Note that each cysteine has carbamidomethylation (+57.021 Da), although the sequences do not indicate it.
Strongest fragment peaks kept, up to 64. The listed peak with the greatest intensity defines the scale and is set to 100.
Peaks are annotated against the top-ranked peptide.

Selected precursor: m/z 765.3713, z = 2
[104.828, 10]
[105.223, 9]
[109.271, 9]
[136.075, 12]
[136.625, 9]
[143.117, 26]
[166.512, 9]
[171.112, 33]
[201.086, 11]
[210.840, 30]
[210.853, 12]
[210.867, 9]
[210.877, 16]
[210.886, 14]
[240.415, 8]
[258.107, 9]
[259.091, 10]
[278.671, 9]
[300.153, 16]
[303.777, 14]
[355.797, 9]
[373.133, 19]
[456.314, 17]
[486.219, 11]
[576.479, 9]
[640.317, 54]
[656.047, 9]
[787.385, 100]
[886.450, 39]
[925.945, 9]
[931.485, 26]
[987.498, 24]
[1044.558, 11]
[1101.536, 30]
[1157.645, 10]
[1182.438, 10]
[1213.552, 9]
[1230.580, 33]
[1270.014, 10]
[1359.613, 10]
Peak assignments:
- 640.317: y5
- 787.385: y6
- 886.450: y7
- 987.498: y8
- 1101.536: y9
- 1230.580: y10
- 1359.613: y11
- 171.112: b2
- 300.153: b3
- 1213.552: y10-NH3
- 143.117: a2
- 201.086: internal-AE
- 259.091: internal-EE
- 373.133: internal-EEN
Peptide matches:
* VAEENTVFGFFNR	0.99
Mods: none
Molecular formula: C70H100N18O21
Calculated monoisotopic mass: 1528.7310 Da
Mass error: -2.0 ppm
Protein match: Uncharacterized protein LOC116295133 (LOC116295133, A0A6P8I1G1)
Protein positions: 150-162
Observed mass: 1528.728 Da
Residues the ladder does not order: V1-A2, G9-R13

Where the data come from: Organism: Actinia fragacea. Proteins were digested with trypsin. How were the spectra acquired? On Q Exactive HF, using HCD.